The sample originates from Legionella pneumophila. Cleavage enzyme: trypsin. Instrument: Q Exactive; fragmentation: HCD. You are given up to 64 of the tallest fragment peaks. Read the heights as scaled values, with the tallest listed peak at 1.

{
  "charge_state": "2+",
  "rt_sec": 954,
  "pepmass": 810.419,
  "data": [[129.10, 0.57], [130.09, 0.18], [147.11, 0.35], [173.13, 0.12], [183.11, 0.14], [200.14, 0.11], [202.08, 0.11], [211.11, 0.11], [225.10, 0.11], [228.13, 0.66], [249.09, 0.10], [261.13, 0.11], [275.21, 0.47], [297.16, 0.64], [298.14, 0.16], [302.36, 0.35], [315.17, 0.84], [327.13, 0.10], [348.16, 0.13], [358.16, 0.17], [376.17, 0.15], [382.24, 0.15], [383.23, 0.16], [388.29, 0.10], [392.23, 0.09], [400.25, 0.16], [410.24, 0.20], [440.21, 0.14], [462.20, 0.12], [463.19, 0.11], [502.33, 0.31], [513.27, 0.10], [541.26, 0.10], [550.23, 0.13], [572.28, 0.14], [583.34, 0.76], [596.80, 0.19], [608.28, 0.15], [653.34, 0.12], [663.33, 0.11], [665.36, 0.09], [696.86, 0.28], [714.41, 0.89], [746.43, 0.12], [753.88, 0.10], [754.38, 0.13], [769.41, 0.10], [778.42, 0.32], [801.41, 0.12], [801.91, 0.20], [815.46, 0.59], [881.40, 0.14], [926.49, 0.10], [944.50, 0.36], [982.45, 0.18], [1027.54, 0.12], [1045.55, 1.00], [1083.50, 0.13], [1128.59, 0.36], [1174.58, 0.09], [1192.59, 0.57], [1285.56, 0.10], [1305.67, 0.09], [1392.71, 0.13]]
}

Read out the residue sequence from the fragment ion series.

The precursor's neutral mass is 1618.823 Da, given m/z 810.419 and charge 2+.

The y series is read from the C-terminus and starts from water plus a proton (19.018):
y1 147.11: +128.09 = K
y2 275.21: +128.10 = K
y3 388.29: +113.08 = L/I
y4 502.33: +114.04 = N
y6 714.41: +212.08 = maybe D + P; order not shown
y7 815.46: +101.05 = T
y8 944.50: +129.04 = E
y9 1045.55: +101.05 = T
y10 1192.59: +147.04 = M(+15.99)
y11 1305.67: +113.08 = L/I
y12 1392.71: +87.04 = S
Last y ion to MH+: 227.12 = maybe A + R, or L/I + N, or Q + V; order not shown

b series, N-terminal end first, starting from the mass of a proton (1.007):
b2 228.13: +227.12 = maybe A + R, or L/I + N, or Q + V; order not shown
b3 315.17: +87.04 = S

Reading, N- to C-terminus: [gap 227.12]SLM[Oxidation]TET[gap 212.08]NLKK (unresolved stretches are given as masses). Leu and Ile weigh the same, so both are written L.

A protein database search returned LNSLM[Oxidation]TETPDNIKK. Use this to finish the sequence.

Gap 227.12 -> LN (227.127)
Gap 212.08 -> PD (212.080)
The peptide's calculated mass is 1618.824 Da.

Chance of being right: 0.99
Marked peaks:
129.10 y1-H2O
130.09 y1-NH3
147.11 y1
200.14 a2
202.08 internal-NS
211.11 b2-NH3
228.13 b2
249.09 internal-M[Oxidation]T
261.13 internal-LM[Oxidation]
275.21 y2
297.16 b3-H2O
298.14 b3-NH3
315.17 b3
327.13 internal-PDN
348.16 internal-SLM[Oxidation]
388.29 y3
410.24 b4-H2O
440.21 internal-PDNI
462.20 internal-NSLM[Oxidation]
502.33 y4
596.80 y10(2+)
653.34 y11(2+)
696.86 y12(2+)
714.41 y6
753.88 y13(2+)
754.38 y13(2+) M+1
778.42 precursor-CH4SO(2+)
801.41 precursor-H2O(2+)
801.91 precursor-NH3(2+)
815.46 y7
926.49 y8-H2O
944.50 y8
1027.54 y9-H2O
1045.55 y9
1128.59 y10-CH4SO
1174.58 y10-H2O
1192.59 y10
1305.67 y11
1392.71 y12